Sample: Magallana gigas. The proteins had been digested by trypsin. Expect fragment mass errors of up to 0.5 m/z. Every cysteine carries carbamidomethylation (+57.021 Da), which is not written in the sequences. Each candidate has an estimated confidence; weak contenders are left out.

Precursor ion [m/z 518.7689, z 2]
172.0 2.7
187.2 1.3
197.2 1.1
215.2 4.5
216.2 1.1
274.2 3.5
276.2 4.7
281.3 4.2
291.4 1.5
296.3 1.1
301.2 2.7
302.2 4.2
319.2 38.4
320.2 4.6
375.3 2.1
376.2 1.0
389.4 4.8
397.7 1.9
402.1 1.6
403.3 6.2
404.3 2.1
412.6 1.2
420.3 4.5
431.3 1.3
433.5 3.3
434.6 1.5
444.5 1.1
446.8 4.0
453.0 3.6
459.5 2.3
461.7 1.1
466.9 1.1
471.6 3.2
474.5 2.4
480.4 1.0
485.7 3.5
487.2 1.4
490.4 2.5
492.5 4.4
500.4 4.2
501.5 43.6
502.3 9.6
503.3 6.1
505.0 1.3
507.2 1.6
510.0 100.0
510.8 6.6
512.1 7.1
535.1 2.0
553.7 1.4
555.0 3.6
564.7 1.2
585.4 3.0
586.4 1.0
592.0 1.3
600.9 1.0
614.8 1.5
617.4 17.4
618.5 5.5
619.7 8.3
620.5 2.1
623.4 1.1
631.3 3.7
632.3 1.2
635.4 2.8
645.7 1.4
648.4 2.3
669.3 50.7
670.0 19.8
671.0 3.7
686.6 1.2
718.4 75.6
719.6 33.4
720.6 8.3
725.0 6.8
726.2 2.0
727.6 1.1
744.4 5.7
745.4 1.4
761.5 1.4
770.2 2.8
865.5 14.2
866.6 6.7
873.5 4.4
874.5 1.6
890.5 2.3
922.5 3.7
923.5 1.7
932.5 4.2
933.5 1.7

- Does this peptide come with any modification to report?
  No modification to report.

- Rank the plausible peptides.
  NGFTDLLEK (0.99)

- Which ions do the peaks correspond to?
  276.2 [y2+], 389.4 [y3+], 502.3 [y4+], 617.4 [y5+], 718.4 [y6+], 865.5 [y7+], 922.5 [y8+], 172.0 [b2+], 319.2 [b3+], 420.3 [b4+], 648.4 [b6+], 890.5 [b8+], 301.2 [b3-H2O+], 302.2 [b3-NH3+], 403.3 [b4-NH3+], 631.3 [b6-NH3+], 744.4 [b7-NH3+], 873.5 [b8-NH3+], 510.0 [parent-H2O++], 404.3 [b4-NH3+ isotope], 618.5 [y5+ isotope], 632.3 [b6-NH3+ isotope], 719.6 [y6+ isotope], 745.4 [b7-NH3+ isotope], 866.6 [y7+ isotope], 874.5 [b8-NH3+ isotope], 923.5 [y8+ isotope]

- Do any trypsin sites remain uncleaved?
  Zero missed sites.

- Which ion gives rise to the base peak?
  The ion observed at m/z 510.0 is parent-H2O++. It represents the whole peptide after loss of water.